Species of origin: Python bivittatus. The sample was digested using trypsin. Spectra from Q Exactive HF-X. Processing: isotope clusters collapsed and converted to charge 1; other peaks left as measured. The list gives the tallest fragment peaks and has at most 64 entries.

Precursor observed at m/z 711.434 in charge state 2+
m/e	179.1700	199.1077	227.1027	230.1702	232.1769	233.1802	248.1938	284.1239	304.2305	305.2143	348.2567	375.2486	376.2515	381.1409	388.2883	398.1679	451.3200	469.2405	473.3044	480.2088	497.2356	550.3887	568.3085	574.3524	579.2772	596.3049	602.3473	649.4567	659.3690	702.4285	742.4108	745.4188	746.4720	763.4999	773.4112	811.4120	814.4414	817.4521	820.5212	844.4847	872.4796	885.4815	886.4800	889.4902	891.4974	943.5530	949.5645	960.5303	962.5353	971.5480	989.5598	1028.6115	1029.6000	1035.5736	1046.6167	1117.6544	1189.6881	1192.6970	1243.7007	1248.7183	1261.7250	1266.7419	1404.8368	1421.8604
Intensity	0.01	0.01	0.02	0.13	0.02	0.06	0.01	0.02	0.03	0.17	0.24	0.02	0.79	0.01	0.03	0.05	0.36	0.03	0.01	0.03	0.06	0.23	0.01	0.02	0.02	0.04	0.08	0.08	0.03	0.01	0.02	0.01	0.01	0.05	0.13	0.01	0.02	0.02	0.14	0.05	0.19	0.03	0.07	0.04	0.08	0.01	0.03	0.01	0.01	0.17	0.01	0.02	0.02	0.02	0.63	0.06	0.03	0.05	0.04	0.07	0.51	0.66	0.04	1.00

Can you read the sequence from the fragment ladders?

Precursor record: m/z 711.434 | charge 2+ | neutral mass 1420.853 Da.

y series (read from the C-terminus; start 19.018, water plus a proton):
y1 451.3200: +432.3022 = K(+304.21)
y2 550.3887: +99.0687 = V
y3 649.4567: +99.0680 = V
y4 763.4999: +114.0432 = N
y5 820.5212: +57.0213 = G
y6 949.5645: +129.0433 = E
y7 1046.6167: +97.0522 = P
Interval from the last y ion to the full peptide (MH+): 375.24 = A with the terminal +304.21

b ladder (N-terminus first), start = proton (1.007):
b1 376.2515: +375.2442 = A with the terminal +304.21
b2 473.3044: +97.0529 = P
b3 602.3473: +129.0429 = E
b4 659.3690: +57.0217 = G
b5 773.4112: +114.0422 = N
b6 872.4796: +99.0684 = V
b7 971.5480: +99.0684 = V
Step from the last b ion to MH+ less water: 432.30 = K(+304.21)

The sequence assigned to this spectrum is [+304.2071]-APEGNVVK[+304.2071], and its computed mass is 1420.854 Da.

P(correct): 99%
Annotation: 199.1077 int PE-CO | 227.1027 int PE | 284.1239 int PEG | 305.2143 tag ion | 348.2567 a1 | 376.2515 b1 | 398.1679 int PEGN | 451.3200 y1 | 473.3044 b2 | 497.2356 int PEGNV | 550.3887 y2 | 574.3524 a3 | 596.3049 int PEGNVV | 602.3473 b3 | 649.4567 y3 | 659.3690 b4 | 702.4285 p-H2O++ | 745.4188 a5 | 746.4720 y4-NH3 | 763.4999 y4 | 773.4112 b5 | 820.5212 y5 | 844.4847 a6 | 872.4796 b6 | 943.5530 a7 | 949.5645 y6 | 971.5480 b7 | 1028.6115 y7-H2O | 1029.6000 y7-H2O isotope | 1046.6167 y7 | 1421.8604 p